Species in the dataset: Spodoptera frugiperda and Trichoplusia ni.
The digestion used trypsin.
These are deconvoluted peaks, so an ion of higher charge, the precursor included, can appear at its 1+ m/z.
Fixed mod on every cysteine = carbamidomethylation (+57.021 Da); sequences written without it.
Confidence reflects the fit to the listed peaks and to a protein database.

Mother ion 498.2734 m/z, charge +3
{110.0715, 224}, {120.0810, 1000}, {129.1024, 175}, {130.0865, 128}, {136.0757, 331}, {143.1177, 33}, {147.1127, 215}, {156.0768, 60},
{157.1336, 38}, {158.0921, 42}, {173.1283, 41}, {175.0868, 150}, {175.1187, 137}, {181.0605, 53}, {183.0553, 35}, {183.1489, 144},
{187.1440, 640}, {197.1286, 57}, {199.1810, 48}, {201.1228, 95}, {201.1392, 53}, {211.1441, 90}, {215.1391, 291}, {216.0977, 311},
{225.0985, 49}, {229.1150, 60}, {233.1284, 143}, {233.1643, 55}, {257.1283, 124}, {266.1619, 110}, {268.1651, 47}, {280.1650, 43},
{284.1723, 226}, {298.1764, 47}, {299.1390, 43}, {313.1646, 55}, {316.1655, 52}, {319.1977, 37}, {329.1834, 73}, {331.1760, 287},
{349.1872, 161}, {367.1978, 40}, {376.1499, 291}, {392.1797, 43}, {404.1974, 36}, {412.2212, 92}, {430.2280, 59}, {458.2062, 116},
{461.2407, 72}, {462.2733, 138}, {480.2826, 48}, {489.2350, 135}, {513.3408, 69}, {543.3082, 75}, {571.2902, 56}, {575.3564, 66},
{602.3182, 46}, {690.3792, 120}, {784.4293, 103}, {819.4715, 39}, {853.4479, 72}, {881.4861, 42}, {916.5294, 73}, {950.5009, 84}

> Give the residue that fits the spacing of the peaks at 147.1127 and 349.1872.
Observed difference: 202.0745. Matching residue: tryptophan (W) with oxidation. Residue mass: 202.0742.

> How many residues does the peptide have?
It has 12 residues.

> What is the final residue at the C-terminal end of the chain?
The residue is lysine (K).

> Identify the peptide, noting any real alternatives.
TLSQLPYDILW(+15.99)K
ID confidence: very likely, 90%

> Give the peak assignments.
129.1024  y1-H2O
130.0865  y1-NH3
136.0757  Y immonium
147.1127  y1
187.1440  a2
197.1286  b2-H2O
215.1391  b2
329.1834  LSQ internal
331.1760  y2-H2O
349.1872  y2
376.1499  PYD internal
392.1797  YDI internal
412.2212  b4-H2O
430.2280  b4
462.2733  y3
489.2350  LPYD internal
543.3082  b5
575.3564  y4
602.3182  PYDIL internal
690.3792  y5
853.4479  y6
950.5009  y7

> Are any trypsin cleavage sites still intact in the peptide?
There are none.

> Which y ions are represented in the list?
y1, y2, y3, y4, y5, y6 and y7.

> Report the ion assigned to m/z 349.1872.
m/z 349.1872 is y2: the last 2 residues (WK), charge 1+.